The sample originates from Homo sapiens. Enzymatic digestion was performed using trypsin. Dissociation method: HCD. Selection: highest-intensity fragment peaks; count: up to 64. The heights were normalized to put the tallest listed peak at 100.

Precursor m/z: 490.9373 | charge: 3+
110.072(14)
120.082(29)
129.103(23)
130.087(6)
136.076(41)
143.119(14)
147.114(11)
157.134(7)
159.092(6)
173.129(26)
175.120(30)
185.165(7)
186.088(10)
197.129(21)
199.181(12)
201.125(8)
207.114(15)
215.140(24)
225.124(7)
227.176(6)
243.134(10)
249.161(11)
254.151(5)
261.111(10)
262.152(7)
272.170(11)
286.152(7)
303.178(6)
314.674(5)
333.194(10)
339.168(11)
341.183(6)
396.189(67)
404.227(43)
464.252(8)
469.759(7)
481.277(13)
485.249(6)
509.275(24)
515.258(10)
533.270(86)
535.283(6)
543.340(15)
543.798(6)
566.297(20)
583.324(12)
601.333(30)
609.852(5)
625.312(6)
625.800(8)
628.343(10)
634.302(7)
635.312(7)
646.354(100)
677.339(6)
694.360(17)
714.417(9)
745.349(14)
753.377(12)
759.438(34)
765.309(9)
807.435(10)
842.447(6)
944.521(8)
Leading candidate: (+42.01)-SINGLGQILETQR
Chance of being right: 0.99
Mods: acetylation on the N-terminus
Elemental formula: C62H107N19O22
Calculated mass: 1469.7838 Da
Order not shown by the fragments: S1-I2, N3-L5, G6-Q7
Interpreted peaks: y(1) (175.120), internal-GQ (186.088), internal-IL-CO (199.181), a(2) (215.140), b(2)-H2O (225.124), internal-IL (227.176), b(2) (243.134), y(2)-NH3 (286.152), y(2) (303.178), y(5)-H2O²⁺ (314.674), b(3)-H2O (339.168), b(4)-H2O (396.189), y(3) (404.227), y(8)-NH3²⁺ (464.252), b(5)-H2O (509.275), y(4)-H2O (515.258), y(4) (533.270), b(6)-H2O (566.297), y(5)-H2O (628.343), y(5) (646.354), b(7)-H2O (694.360), y(6) (759.438), b(8)-H2O (807.435), y(8) (944.521)